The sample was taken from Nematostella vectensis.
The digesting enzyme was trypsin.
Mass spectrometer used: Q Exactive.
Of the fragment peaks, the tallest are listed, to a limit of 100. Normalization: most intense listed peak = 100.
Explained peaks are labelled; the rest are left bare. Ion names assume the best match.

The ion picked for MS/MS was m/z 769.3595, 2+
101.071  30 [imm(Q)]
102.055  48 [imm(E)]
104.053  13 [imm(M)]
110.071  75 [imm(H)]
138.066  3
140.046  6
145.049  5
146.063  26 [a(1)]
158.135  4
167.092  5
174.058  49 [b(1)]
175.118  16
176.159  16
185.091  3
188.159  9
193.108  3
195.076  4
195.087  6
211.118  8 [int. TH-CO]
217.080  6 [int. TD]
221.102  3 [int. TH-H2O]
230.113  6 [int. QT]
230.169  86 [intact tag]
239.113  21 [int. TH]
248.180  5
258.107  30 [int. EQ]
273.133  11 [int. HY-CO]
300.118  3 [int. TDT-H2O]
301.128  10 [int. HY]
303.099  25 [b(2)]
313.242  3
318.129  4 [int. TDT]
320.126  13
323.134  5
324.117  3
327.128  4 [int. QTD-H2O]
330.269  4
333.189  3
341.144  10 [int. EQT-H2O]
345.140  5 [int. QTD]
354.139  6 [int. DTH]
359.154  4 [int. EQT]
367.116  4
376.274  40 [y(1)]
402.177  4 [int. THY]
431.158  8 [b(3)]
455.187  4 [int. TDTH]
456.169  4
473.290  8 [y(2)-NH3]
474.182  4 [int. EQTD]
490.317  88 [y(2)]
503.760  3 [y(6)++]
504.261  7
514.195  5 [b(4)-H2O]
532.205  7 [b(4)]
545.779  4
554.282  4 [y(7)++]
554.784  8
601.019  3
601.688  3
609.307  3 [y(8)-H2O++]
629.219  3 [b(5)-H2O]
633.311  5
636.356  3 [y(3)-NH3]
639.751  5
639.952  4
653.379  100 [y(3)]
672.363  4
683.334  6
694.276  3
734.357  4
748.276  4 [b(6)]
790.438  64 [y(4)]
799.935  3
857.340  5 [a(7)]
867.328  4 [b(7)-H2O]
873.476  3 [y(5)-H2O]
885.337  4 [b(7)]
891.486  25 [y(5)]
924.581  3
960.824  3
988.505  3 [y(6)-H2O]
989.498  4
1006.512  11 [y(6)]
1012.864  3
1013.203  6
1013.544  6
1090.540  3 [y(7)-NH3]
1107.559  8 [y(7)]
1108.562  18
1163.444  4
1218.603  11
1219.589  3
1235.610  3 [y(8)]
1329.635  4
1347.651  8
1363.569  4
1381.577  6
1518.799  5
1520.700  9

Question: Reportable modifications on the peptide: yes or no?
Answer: Yes, it has acetylation on the N-terminus and a TMT 6/10/11-plex tag on K10.

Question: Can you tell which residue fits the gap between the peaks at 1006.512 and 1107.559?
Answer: Measured gap 101.047 versus residue mass 101.048: a match to threonine (T).

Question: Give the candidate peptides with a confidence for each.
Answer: [Acetyl]-MEQTDTHYNK[TMT6plex] (0.99)

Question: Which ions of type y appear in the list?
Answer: y1, y2, y3, y4, y5, y6, y7 and y8.

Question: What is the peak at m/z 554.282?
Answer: The ion y(7)++ accounts for m/z 554.282: the last 7 residues (TDTHYNK), charge 2+.

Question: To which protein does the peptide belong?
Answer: Dynactin subunit 5 (NEMVEDRAFT_v1g169487, A7SE03), residues 1 to 10.